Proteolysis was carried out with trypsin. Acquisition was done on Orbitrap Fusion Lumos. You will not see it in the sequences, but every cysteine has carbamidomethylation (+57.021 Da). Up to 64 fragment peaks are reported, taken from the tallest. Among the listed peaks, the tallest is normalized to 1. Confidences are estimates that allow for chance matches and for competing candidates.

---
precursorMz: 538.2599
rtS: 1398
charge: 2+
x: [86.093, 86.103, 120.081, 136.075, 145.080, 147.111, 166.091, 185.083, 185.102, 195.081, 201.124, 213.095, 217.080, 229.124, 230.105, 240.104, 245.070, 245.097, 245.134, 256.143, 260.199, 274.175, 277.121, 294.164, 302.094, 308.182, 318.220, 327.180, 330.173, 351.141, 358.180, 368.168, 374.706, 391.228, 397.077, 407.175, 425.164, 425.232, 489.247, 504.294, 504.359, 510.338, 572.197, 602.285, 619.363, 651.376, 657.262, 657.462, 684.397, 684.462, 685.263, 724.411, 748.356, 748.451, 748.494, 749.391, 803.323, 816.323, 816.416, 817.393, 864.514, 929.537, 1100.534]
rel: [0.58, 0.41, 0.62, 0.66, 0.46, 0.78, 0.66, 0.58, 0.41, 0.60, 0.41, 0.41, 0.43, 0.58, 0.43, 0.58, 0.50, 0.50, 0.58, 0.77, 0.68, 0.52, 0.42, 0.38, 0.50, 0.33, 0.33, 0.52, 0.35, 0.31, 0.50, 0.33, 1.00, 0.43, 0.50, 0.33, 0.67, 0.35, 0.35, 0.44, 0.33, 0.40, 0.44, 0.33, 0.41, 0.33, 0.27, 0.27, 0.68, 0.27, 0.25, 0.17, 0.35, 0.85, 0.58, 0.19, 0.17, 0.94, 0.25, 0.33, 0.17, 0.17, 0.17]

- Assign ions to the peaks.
  374.706 = y(6)++, 816.323 = b(7), 147.111 = y(1), 260.199 = y(2), 684.397 = y(6)-CH4SO, 425.164 = b(4), 195.081 = b(2)-H2O, 86.093 = imm. L/I, 358.180 = PM[+15.9949]I internal, 572.197 = b(5), 391.228 = y(3), 213.095 = b(2), 651.376 = y(5), 685.263 = b(6)

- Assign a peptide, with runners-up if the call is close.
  {"[-17.0265]-QTDPM[+15.9949]IMLK": "high, 90%", "[-17.0265]-QTDPMIM[+15.9949]LK": "very low, 10%"}
The peaks do not settle the modification site.

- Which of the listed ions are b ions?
  b2, b4, b5, b6 and b7.

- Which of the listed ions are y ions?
  y1, y2, y3, y5 and y6.

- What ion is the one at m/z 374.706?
  m/z 374.706 is labelled y(6)++, which refers to the last 6 residues (PMIMLK), charge 2+.

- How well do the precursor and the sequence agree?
  Since the calculated m/z is 538.2618, the error works out to -3.4 ppm.